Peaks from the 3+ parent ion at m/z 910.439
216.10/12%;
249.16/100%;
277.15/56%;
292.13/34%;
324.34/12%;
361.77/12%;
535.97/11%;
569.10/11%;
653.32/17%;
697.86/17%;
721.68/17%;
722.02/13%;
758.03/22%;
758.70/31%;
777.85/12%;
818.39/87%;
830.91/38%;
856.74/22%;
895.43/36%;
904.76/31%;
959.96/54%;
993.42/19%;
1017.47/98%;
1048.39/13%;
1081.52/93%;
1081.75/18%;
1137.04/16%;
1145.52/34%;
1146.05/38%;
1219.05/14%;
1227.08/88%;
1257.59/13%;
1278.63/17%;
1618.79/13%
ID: YIYQKDEEHELRETLESYIDR (prob. 90%)
Modifications: none; Chemical formula: C120H181N31O42; Calculated mass: 2728.2980 Da; Bond coverage: 8 of 20; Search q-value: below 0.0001; Protein's organism: Bacillus atrophaeus; Order not fixed by the main ion series: Y1-I2, Y3-Q4, H9-E10, L11-E16, S17-R21
Identified fragments: y(5) = 653.32 | y(11)^2+ = 697.86 | y(13)^2+ = 830.91 | y(14)^2+ = 895.43 | y(15)^2+ = 959.96 | y(16)^2+ = 1017.47 | y(17)^2+ = 1081.52 | y(19)^2+ = 1227.08 | y(19)^3+ = 818.39 | b(2) = 277.15 | y(18)-17^2+ = 1137.04 | a(2) = 249.16 | parent-17^3+ = 904.76 | YQ internal = 292.13

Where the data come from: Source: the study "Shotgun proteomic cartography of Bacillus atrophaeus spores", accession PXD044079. Sample: Bacillus atrophaeus ATCC 9372. The sample: strain: ATCC 9372; material: spores; extract: SDS-PAGE single band, trypsin digest. Digestion was done with trypsin. Instrument | Q Exactive HF.